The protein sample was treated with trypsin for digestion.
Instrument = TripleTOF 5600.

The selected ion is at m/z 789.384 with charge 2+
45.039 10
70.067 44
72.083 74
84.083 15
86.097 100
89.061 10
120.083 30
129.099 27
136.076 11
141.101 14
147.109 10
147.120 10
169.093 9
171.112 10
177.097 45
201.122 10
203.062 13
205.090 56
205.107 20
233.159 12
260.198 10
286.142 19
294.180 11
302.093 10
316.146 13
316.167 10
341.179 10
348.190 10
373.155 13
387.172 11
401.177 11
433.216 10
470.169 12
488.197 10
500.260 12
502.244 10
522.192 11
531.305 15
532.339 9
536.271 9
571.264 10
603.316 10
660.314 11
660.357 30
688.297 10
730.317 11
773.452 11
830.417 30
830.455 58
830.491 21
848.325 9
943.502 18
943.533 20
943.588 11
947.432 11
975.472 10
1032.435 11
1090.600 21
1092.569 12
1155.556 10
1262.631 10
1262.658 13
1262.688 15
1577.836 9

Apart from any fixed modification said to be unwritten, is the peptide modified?
No.

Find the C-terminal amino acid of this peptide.
Lysine [K].

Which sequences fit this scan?
#1 SDIGDFLGIEGDVIK, 99%

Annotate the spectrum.
m/z 86.097: Imm-L/I
m/z 72.083: Imm-V
m/z 830.455: y_8
m/z 120.083: Imm-F
m/z 660.357: y_6
m/z 129.099: y_1-H2O
m/z 1090.600: y_10
m/z 943.533: y_9
m/z 531.305: y_5
m/z 203.062: b_2
m/z 316.146: b_3
m/z 373.155: b_4
m/z 1262.658: y_12
m/z 470.169: b_5-H2O
m/z 730.317: b_7-H2O
m/z 773.452: y_7
m/z 603.316: y_11(2+)
m/z 147.109: y_1
m/z 302.093: int. EGD
m/z 171.112: int. IG
m/z 260.198: y_2
m/z 488.197: b_5